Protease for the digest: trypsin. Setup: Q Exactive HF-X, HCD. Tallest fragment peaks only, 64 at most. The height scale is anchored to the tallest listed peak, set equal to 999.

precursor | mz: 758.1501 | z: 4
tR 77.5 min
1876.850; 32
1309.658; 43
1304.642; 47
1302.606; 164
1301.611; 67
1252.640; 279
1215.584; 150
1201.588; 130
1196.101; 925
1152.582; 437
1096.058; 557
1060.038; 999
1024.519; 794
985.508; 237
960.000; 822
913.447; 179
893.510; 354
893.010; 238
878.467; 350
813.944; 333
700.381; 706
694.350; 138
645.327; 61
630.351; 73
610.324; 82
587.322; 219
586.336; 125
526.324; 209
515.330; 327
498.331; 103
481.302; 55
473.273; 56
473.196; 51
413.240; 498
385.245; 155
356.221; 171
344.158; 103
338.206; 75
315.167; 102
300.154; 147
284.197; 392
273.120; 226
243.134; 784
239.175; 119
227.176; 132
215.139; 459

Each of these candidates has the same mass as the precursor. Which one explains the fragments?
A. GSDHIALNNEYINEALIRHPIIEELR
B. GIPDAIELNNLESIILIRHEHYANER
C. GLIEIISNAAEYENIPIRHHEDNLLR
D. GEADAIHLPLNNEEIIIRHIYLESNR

Pick C, GLIEIISNAAEYENIPIRHHEDNLLR.

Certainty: 99%
Annotation: y4 515.33; y5 630.35; y11++ 700.38; y13++ 813.94; y14++ 878.47; y15++ 960.00; y16++ 1024.52; y17++ 1060.04; y19++ 1152.58; y20++ 1196.10; y21++ 1252.64; b3 284.20; b4 413.24; b5 526.32; b9-H2O 893.51; a4 385.25; a5 498.33; int IE-CO 215.14; int LI 227.18; int IE 243.13; int SNA 273.12; int ISN 315.17; int LIE-H2O 338.21; int SNAA 344.16; int LIE 356.22